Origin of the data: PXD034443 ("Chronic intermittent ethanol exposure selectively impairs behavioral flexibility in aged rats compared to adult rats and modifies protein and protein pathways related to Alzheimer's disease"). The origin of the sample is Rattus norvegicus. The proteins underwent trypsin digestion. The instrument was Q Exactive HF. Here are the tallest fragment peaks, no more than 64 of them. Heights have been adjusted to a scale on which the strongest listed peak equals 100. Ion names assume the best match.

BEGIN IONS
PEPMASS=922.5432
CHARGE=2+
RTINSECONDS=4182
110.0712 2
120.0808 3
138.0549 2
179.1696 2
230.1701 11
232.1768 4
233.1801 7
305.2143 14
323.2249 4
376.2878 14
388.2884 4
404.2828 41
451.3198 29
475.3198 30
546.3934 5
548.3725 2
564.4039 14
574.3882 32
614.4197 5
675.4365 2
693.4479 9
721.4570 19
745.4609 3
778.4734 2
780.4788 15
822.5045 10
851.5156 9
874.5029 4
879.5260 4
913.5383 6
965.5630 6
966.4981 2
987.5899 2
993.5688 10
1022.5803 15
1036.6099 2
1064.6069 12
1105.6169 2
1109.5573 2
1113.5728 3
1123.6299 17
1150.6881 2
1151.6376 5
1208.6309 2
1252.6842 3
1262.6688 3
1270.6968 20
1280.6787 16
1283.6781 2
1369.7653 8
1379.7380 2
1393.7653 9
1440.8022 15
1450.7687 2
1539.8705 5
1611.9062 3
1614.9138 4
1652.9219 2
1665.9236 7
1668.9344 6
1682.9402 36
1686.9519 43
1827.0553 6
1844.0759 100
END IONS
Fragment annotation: {"y1 +K[TMTpro]": 451.3198, "y2 +I": 564.4039, "y3 +E": 693.4479, "y4 +S": 780.4788, "y5 +A": 851.5156, "y6 +N": 965.5630, "y7 +G": 1022.5803, "y8 +T": 1123.6299, "y9 +F": 1270.6968, "y10 +V": 1369.7653, "y11 +A": 1440.8022, "b1 +[TMTpro]-V": 404.2828, "b2 +A": 475.3198, "b3 +V": 574.3882, "b4 +F": 721.4570, "b5 +T": 822.5045, "b6 +G": 879.5260, "b7 +N": 993.5688, "b8 +A": 1064.6069, "b9 +S": 1151.6376, "b10 +E": 1280.6787, "b11 +I": 1393.7653, "y3-H2O": 675.4365, "y8-H2O": 1105.6169, "y9-H2O": 1252.6842, "b10-H2O": 1262.6688, "a1": 376.2878, "a3": 546.3934, "a8": 1036.6099, "precursor-H2O++": 913.5383, "precursor": 1844.0759, "imm(F)": 120.0808, "intact tag": 305.2143}
Sequence: [TMTpro]-VAVFTGNASEIK[TMTpro] [secure]
Cleavages seen: 11 of 11 | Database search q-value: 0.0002 | Source protein: Large ribosomal subunit protein uL1m (Mrpl1, D3ZFE9) | Residues: 186-197 | Organism: Rattus norvegicus | Residues whose order the peaks leave open: none